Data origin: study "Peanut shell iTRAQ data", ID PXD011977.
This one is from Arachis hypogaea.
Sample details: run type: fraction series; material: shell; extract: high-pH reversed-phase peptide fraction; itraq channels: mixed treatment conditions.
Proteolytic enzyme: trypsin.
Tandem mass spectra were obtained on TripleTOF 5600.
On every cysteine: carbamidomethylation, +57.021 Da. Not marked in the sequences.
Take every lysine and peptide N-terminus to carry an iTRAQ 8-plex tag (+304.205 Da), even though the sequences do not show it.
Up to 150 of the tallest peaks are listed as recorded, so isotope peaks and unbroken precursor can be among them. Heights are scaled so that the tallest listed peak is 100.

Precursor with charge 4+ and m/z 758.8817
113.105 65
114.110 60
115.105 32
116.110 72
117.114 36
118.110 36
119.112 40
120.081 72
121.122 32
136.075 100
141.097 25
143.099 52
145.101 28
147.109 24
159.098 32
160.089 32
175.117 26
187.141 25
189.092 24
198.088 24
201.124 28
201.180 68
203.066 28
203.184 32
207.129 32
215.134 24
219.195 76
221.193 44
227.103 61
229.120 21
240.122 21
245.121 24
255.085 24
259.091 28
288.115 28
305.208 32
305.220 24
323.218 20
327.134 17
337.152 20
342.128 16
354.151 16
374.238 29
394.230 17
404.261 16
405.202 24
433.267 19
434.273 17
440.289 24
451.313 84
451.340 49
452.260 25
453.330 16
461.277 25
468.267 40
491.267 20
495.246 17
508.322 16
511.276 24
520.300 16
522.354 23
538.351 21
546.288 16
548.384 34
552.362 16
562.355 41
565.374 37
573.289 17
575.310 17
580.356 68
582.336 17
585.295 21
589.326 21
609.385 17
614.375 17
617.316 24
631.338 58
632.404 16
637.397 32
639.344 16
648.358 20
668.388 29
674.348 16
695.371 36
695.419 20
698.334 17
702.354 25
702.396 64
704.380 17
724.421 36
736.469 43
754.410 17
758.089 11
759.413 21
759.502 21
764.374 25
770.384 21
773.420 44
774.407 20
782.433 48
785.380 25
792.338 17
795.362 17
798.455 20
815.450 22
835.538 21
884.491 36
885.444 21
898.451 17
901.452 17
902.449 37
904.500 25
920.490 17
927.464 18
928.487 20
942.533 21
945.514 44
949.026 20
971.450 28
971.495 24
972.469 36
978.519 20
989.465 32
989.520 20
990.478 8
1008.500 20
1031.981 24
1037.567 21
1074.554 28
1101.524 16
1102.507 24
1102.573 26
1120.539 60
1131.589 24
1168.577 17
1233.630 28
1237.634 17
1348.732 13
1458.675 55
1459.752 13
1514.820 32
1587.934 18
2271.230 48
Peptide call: YYAAESMLILDPETGEYSDEK
P(correct): 0.99
Modified residues: only the fixed ones | Chemical formula: C121[13C]14H206N28[15N]2O46S | Monoisotopic mass: 3031.4834 Da | Matched intensity: 30% | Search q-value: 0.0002 | Order not shown by the fragments: P12-Y17
Fragment matches: 451.313 [y1+], 580.356 [y2+], 695.371 [y3+], 782.433 [y4+], 1458.675 [y10+], 468.267 [b1+], 631.338 [b2+], 773.420 [b4+], 902.449 [b5+], 989.465 [b6+], 1120.539 [b7+], 1233.630 [b8+], 1459.752 [b10+], 562.355 [y2-H2O+], 927.464 [y5-H2O+], 971.495 [b6-H2O+], 1102.507 [b7-H2O+], 440.289 [a1+], 288.115 [internal AES], 342.128 [internal DPE], 136.075 [Y immonium], 113.105 [reporter ion], 114.110 [reporter ion], 115.105 [reporter ion], 116.110 [reporter ion], 117.114 [reporter ion], 118.110 [reporter ion], 119.112 [reporter ion], 121.122 [reporter ion]